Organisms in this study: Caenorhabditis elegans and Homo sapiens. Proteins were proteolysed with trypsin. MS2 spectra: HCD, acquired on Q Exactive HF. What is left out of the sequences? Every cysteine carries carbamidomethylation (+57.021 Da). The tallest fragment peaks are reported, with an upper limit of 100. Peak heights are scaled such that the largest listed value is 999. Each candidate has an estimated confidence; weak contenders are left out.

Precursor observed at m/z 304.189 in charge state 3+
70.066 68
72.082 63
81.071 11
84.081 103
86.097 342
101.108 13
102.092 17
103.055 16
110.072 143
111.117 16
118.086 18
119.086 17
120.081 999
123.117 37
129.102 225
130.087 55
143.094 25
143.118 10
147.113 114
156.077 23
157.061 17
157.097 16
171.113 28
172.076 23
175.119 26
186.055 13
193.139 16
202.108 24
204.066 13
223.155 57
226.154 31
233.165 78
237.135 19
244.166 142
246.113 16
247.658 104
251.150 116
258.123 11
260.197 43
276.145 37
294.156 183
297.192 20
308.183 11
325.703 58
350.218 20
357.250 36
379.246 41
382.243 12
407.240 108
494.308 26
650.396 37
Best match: FLGVHLPK
Certainty: 99%
Intensity explained: 87% | Backbone bonds with an ion: 7 of 7 | Protein: Protein containing ALS2cr12 (ALS2CR12) signature (pals-32, O16898) | Organism: Caenorhabditis elegans | Measured neutral mass: 909.545 Da | Order taken from the database: none
Peak labels: F immonium = 120.08; L/I immonium = 86.10; y1-H2O = 129.10; int GVH = 294.16; H immonium = 110.07; y2 = 244.17; int HL = 251.15; y1 = 147.11; int LGVH = 407.24; y4++ = 247.66; K-NH3 immonium = 84.08; a2 = 233.17; P immonium = 70.07; V immonium = 72.08; y6++ = 325.70; int HL-CO = 223.16; y1-NH3 = 130.09; y6 = 650.40; y3 = 357.25; y2-H2O = 226.15; int LG = 171.11; y4 = 494.31; int VHL = 350.22; y5++ = 297.19; int VH = 237.14; int GV = 157.10; K immonium = 101.11; y7++ = 382.24; int LG-CO = 143.12